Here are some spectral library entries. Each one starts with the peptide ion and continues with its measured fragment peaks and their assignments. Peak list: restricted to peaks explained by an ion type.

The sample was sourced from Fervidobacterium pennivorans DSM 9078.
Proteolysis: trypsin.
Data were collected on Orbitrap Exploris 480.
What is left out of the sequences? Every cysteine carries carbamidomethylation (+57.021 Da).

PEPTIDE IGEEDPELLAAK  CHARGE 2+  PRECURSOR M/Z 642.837
```text
129.102 | 69 y(1)-H2O+
130.086 | 18 y(1)-NH3+
143.118 | 35 a(2)+
147.113 | 26 y(1)+
171.113 | 56 b(2)+
201.123 | 20 y(2)-NH3+
289.186 | 22 y(3)+
300.156 | 30 b(3)+
340.186 | 13 int PEL
371.229 | 18 y(7)++
402.272 | 16 y(4)+
515.359 | 12 y(5)+
544.223 | 10 b(5)+
741.452 | 100 y(7)+
856.478 | 43 y(8)+
883.412 | 12 b(8)+
985.522 | 32 y(9)+
1171.578 | 55 y(11)+
```
Confidence: 99%

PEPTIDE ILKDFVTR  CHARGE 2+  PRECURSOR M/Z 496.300
```text
120.081 | 12 Imm-F
158.093 | 5 y(1)-NH3+
175.119 | 43 y(1)+
199.180 | 59 a(2)+
227.175 | 9 b(2)+
259.140 | 5 y(2)-NH3+
276.167 | 4 y(2)+
374.702 | 13 y(6)-NH3++
375.236 | 6 y(3)+
383.216 | 51 y(6)++
439.756 | 18 y(7)++
470.301 | 4 b(4)+
522.303 | 48 y(4)+
637.329 | 99 y(5)+
748.394 | 5 y(6)-NH3+
765.424 | 100 y(6)+
878.505 | 26 y(7)+
```
Confidence: 99%

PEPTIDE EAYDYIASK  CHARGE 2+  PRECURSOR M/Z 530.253
```text
129.102 | 100 y(1)-H2O+
130.086 | 16 y(1)-NH3+
136.076 | 38 Imm-Y
147.113 | 20 y(1)+
173.092 | 7 a(2)+
201.088 | 3 b(2)+
201.123 | 15 y(4)-NH3++
234.145 | 5 y(2)+
305.182 | 7 y(3)+
418.265 | 3 y(4)+
581.332 | 5 y(5)+
696.356 | 7 y(6)+
```
Confidence: 99%